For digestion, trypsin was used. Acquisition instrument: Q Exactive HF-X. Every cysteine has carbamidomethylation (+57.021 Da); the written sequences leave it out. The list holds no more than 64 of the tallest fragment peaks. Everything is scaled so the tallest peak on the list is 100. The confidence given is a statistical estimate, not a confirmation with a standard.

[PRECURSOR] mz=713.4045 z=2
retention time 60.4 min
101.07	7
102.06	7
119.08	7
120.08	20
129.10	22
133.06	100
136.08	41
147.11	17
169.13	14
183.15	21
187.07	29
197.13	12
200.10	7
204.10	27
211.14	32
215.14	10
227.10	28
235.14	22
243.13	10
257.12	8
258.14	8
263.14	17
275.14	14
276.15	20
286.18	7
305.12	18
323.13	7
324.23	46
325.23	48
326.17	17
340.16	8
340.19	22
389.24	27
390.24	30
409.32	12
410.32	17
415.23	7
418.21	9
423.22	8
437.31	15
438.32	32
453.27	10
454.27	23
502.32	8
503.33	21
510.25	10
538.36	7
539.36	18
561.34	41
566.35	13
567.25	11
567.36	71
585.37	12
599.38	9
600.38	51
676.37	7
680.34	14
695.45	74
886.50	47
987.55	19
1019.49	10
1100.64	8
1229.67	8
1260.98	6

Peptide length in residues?
The peptide has 13 residues.

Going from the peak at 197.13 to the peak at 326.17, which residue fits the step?
Spacing 129.04 -> glutamate (E), residue mass 129.04.

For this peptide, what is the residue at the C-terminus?
Lysine, written K.

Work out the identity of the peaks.
y1 147.11
y5 561.34
y6 676.37
y8 886.50
y9 987.55
y10 1100.64
y11 1229.67
b2 197.13
b3 326.17
y1-H2O 129.10
a2 169.13
imm(E) 102.06
imm(F) 120.08

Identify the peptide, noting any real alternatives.
VPELTPLDPVFAK - 99%

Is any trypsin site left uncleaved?
No, none.